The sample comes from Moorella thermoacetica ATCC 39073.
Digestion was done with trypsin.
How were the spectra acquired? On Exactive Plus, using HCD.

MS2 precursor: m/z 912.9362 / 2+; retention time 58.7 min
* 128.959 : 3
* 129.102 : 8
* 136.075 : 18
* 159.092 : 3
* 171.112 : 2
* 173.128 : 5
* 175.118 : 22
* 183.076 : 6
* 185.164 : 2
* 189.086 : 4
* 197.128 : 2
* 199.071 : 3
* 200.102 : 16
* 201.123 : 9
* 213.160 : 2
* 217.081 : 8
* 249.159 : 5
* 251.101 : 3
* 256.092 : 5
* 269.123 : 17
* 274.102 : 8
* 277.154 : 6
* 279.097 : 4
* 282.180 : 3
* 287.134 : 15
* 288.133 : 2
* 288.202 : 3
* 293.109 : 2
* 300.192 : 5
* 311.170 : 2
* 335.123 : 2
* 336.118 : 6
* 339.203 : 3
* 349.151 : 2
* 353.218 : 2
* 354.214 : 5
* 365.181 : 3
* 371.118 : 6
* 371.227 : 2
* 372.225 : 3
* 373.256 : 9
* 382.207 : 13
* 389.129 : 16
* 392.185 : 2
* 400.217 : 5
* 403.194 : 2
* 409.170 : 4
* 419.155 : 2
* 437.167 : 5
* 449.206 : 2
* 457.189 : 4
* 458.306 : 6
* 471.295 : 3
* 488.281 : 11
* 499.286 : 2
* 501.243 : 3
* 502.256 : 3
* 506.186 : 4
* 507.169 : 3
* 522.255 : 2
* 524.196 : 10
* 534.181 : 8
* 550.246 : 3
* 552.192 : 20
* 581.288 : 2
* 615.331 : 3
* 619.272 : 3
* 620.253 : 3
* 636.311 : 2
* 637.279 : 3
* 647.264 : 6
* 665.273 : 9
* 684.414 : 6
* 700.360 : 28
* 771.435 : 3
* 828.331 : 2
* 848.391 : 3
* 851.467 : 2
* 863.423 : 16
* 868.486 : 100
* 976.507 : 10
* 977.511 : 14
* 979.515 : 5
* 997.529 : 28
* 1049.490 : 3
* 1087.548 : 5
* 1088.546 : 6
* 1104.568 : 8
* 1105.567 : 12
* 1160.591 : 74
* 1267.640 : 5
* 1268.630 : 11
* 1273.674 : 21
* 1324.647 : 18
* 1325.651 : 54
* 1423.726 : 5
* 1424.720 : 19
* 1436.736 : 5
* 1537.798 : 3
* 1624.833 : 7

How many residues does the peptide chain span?
Residue count: 16.

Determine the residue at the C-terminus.
Residue: arginine (R).

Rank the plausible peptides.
{"DTGDYIYEPSPEAVLR": "confident"}

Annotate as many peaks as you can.
immonium Y at 136.075, int(AV) at 171.112, y1 at 175.118, int(VL-CO) at 185.164, a2 at 189.086, b2-H2O at 199.071, int(VL) at 213.160, b2 at 217.081, int(YI-CO) at 249.159, int(DY-CO) at 251.101, b3-H2O at 256.092, b3 at 274.102, int(YI) at 277.154, int(DY) at 279.097, y2 at 288.202, int(GDY) at 336.118, b4-H2O at 371.118, b4 at 389.129, int(TGDY) at 437.167, y4 at 458.306, a5 at 524.196, b5-H2O at 534.181, b5 at 552.192, int(PSPEAV) at 581.288, a6 at 637.279, b6-H2O at 647.264, b6 at 665.273, y7 at 771.435, b7 at 828.331, y8-NH3 at 851.467, y8 at 868.486, y9-H2O at 979.515, y9 at 997.529, y10 at 1160.591, y11 at 1273.674, y12 at 1436.736
Looks chimeric with: AQSLVGYQLYPDDVVR (2+), giving b2 at 200.102, b3 at 287.134, y3 at 373.256, b4 at 400.217, y4 at 488.281, b5 at 499.286, y6 at 700.360, y7 at 863.423, y8 at 976.507, y9 at 1104.568, y11 at 1324.647, y12 at 1423.726